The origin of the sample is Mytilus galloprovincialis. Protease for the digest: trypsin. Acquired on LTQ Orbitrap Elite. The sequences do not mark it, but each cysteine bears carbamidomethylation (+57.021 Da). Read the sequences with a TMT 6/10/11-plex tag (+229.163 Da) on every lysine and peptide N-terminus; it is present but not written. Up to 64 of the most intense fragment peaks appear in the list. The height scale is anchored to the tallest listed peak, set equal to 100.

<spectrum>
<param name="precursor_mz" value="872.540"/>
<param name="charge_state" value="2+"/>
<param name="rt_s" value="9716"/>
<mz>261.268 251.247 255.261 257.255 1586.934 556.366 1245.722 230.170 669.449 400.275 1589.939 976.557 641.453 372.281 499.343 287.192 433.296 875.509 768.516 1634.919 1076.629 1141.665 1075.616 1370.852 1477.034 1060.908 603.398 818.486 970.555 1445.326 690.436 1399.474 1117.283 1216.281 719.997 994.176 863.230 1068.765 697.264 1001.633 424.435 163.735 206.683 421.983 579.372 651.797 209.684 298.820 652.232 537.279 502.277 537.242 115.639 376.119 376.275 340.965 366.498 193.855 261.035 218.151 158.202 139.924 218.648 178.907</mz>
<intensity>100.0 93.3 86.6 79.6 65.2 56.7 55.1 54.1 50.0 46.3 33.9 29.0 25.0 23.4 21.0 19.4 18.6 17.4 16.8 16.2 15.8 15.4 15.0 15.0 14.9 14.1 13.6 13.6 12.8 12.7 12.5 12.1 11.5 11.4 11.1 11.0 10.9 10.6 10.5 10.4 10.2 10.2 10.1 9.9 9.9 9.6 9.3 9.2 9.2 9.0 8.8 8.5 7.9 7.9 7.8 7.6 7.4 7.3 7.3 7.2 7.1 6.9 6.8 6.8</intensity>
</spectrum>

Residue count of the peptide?
15 amino acid residues.

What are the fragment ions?
m/z 376.275: y1
m/z 433.296: y2
m/z 603.398: y4
m/z 690.436: y5
m/z 818.486: y7
m/z 875.509: y8
m/z 976.557: y9
m/z 1075.616: y10
m/z 1245.722: y12
m/z 287.192: b1
m/z 400.275: b2
m/z 499.343: b3
m/z 556.366: b4
m/z 669.449: b5
m/z 768.516: b6
m/z 1141.665: b11
m/z 372.281: a2
m/z 641.453: a5
m/z 230.170: intact tag
m/z 1076.629: y10 isotope

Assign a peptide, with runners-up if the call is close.
GLVGLVTGGASGLGK
Reliability: very high, 99%
Competing matches: none close

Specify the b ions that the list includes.
b1, b2, b3, b4, b5, b6 and b11.